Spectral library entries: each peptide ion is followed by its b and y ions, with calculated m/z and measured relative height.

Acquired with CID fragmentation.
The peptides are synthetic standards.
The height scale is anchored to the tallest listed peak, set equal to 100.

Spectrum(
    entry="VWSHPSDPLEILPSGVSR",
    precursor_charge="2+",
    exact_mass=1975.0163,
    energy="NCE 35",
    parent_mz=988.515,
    m_z=np.array([286.155, 361.219, 373.187, 418.241, 479.272, 505.273, 510.246, 510.251, 584.340, 602.326, 607.299, 631.314, 685.370, 687.856, 694.331, 715.410, 733.896, 736.383, 779.899, 802.426, 808.409, 809.358, 828.494, 845.942, 901.460, 906.410, 938.981, 957.536, 1019.495, 1070.620, 1148.537, 1167.673, 1261.621, 1282.700, 1369.732, 1374.705, 1466.785, 1471.758, 1558.790, 1603.844, 1615.812, 1690.876, 1714.880, 1801.912]),
    abundance=np.array([1, 1, 1, 1, 1, 2, 14, 14, 3, 39, 3, 2, 2, 1, 1, 21, 7, 1, 2, 18, 2, 50, 15, 17, 10, 7, 10, 37, 6, 3, 14, 100, 17, 7, 9, 34, 97, 1, 1, 2, 1, 1, 2, 3]),
    assignment=["b2", "y3", "b3", "y4", "y9(2+)", "y5", "b4", "b9(2+)", "y11(2+)", "y6", "b5", "b11(2+)", "y13(2+)", "b12(2+)", "b6", "y7", "y14(2+)", "b13(2+)", "b14(2+)", "y15(2+)", "b15(2+)", "b7", "y8", "y16(2+)", "b17(2+)", "b8", "y17(2+)", "y9", "b9", "y10", "b10", "y11", "b11", "y12", "y13", "b12", "y14", "b13", "b14", "y15", "b15", "y16", "b16", "b17"]
)

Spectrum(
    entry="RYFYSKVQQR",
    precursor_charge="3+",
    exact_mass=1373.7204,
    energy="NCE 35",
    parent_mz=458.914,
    m_z=np.array([152.092, 175.119, 216.122, 234.124, 265.656, 303.178, 320.172, 329.703, 359.171, 373.219, 423.219, 431.236, 454.751, 467.240, 472.753, 528.285, 530.305, 536.782, 600.812, 609.817, 630.303, 658.399, 717.336, 745.432, 845.430, 908.495, 944.499, 1055.563, 1072.557]),
    abundance=np.array([1, 6, 7, 1, 9, 15, 3, 12, 1, 9, 1, 78, 1, 19, 26, 5, 100, 3, 3, 11, 36, 19, 44, 8, 18, 1, 1, 1, 1]),
    assignment=["y2(2+)", "y1", "y3(2+)", "b3(2+)", "y4(2+)", "y2", "b2", "y5(2+)", "b5(2+)", "y6(2+)", "b6(2+)", "y3", "y7(2+)", "b3", "b7(2+)", "y8(2+)", "y4", "b8(2+)", "b9(2+)", "y9(2+)", "b4", "y5", "b5", "y6", "b6", "y7", "b7", "y8", "b8"]
)

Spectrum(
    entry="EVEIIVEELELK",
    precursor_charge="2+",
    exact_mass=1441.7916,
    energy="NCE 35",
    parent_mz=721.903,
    m_z=np.array([229.118, 260.197, 358.161, 389.239, 430.242, 471.245, 486.784, 502.324, 543.326, 584.329, 607.848, 631.366, 657.382, 683.397, 760.409, 812.440, 859.477, 941.483, 972.561, 1054.567, 1085.645, 1183.609, 1214.688, 1296.693, 1313.756]),
    abundance=np.array([2, 7, 11, 27, 1, 16, 1, 14, 2, 26, 3, 22, 1, 18, 61, 9, 100, 10, 90, 29, 18, 12, 18, 9, 1]),
    assignment=["b2", "y2", "b3", "y3", "y7(2+)", "b4", "y8(2+)", "y4", "y9(2+)", "b5", "y10(2+)", "y5", "y11(2+)", "b6", "y6", "b7", "y7", "b8", "y8", "b9", "y9", "b10", "y10", "b11", "y11"]
)

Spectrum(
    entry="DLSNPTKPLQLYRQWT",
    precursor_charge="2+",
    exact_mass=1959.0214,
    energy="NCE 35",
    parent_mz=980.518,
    m_z=np.array([306.145, 316.150, 427.224, 430.193, 434.203, 527.246, 554.301, 590.305, 604.338, 628.294, 666.875, 717.399, 753.368, 756.389, 763.920, 765.925, 822.946, 827.949, 853.441, 866.452, 866.462, 920.989, 923.005, 966.525, 994.510, 1094.584, 1107.595, 1204.647, 1207.668, 1332.742, 1370.731, 1433.790, 1526.833, 1530.843, 1644.886, 1654.891, 1731.918]),
    abundance=np.array([1, 1, 1, 1, 1, 1, 1, 7, 1, 2, 2, 1, 9, 4, 7, 29, 9, 7, 1, 24, 24, 19, 50, 1, 5, 1, 2, 100, 4, 9, 2, 2, 2, 10, 1, 1, 1]),
    assignment=["y2", "b3", "b8(2+)", "b4", "y3", "b5", "y8(2+)", "y4", "b11(2+)", "b6", "y10(2+)", "y11(2+)", "y5", "b7", "b13(2+)", "y12(2+)", "y13(2+)", "b14(2+)", "b8", "y6", "y14(2+)", "b15(2+)", "y15(2+)", "b9", "y7", "b10", "y8", "y9", "b11", "y10", "b12", "y11", "b13", "y12", "y13", "b14", "y14"]
)

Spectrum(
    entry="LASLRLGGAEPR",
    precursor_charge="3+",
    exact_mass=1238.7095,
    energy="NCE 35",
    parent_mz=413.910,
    m_z=np.array([136.589, 175.119, 185.128, 201.111, 265.140, 271.176, 272.160, 272.172, 293.651, 327.719, 350.193, 384.740, 385.245, 401.214, 420.259, 428.243, 472.251, 528.301, 529.273, 533.306, 541.346, 563.820, 586.294, 654.430, 699.378, 711.451, 768.473, 839.510, 855.480, 968.552, 968.564]),
    abundance=np.array([1, 1, 25, 1, 1, 1, 25, 25, 1, 1, 1, 2, 2, 2, 1, 6, 1, 51, 100, 2, 1, 52, 1, 1, 1, 1, 1, 1, 1, 1, 1]),
    assignment=["y2(2+)", "y1", "b2", "y3(2+)", "y5(2+)", "b5(2+)", "b3", "y2", "y6(2+)", "b6(2+)", "y7(2+)", "b8(2+)", "b4", "y3", "b9(2+)", "y8(2+)", "y4", "y10(2+)", "y5", "b11(2+)", "b5", "y11(2+)", "y6", "b6", "y7", "b7", "b8", "b9", "y8", "b10", "y9"]
)